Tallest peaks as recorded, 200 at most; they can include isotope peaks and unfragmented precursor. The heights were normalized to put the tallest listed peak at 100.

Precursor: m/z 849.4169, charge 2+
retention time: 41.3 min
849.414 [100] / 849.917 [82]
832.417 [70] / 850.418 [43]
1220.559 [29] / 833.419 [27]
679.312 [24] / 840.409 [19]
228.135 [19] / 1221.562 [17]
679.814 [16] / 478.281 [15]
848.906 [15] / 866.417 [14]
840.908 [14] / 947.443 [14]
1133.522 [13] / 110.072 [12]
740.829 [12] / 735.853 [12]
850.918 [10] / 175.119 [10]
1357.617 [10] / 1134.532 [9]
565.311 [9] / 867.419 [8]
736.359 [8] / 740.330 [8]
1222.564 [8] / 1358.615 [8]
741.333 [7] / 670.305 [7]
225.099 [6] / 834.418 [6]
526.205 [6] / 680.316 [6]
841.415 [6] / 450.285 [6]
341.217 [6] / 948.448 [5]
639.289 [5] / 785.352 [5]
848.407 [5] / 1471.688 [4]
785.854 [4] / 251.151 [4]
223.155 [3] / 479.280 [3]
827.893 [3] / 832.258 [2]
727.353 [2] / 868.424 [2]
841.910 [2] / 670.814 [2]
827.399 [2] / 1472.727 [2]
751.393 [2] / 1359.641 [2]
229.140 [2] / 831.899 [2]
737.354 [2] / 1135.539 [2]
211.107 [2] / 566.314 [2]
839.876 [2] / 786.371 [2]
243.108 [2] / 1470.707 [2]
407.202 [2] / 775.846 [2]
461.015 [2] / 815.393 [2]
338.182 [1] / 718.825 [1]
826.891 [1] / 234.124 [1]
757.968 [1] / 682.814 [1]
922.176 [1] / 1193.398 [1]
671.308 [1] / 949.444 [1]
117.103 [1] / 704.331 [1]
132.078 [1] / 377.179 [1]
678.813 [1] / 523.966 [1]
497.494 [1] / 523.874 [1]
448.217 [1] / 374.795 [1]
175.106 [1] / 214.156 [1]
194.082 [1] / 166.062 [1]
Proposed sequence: VQIHSWDPSSLASDR (confident)
Calculated monoisotopic mass: 1696.8169 Da
Taxon: Homo sapiens
Observed mass: 1696.819 Da
Order not fixed by the main ion series: V1-Q2, P8-L11, S13-D14
Labelled peaks:
  175.119 y1
  377.179 y3
  448.217 y4
  832.417 y8
  947.443 y9
  1133.522 y10
  1220.559 y11
  1357.617 y12
  679.312 y12++
  1470.707 y13
  735.853 y13++
  228.135 b2
  341.217 b3
  478.281 b4
  565.311 b5
  751.393 b6
  866.417 b7
  815.393 y8-NH3
  670.305 y12-H2O++
  211.107 b2-NH3
  450.285 a4
  840.409 prec-H2O++
  849.414 prec++
  223.155 int IH-CO
  225.099 int HS
  251.151 int IH
  338.182 int IHS
  526.205 int HSWD
  110.072 imm. H
  229.140 b2 isotope
  479.280 b4 isotope
  566.314 b5 isotope
  679.814 y12++ isotope
  680.316 y12++ 2nd isotope
  736.359 y13++ isotope
  833.419 y8 isotope
  834.418 y8 2nd isotope
  840.908 prec-H2O++ isotope
  841.415 prec-H2O++ 2nd isotope
  841.910 prec-H2O++ 3rd isotope
  849.917 prec++ isotope
  850.418 prec++ 2nd isotope
  850.918 prec++ 3rd isotope
  867.419 b7 isotope
  868.424 b7 2nd isotope
  948.448 y9 isotope
  949.444 y9 2nd isotope
  1134.532 y10 isotope
  1135.539 y10 2nd isotope
  1221.562 y11 isotope
  1222.564 y11 2nd isotope
  1358.615 y12 isotope

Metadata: Sample origin: Homo sapiens. The enzyme used for digestion was trypsin. Fragmentation = HCD.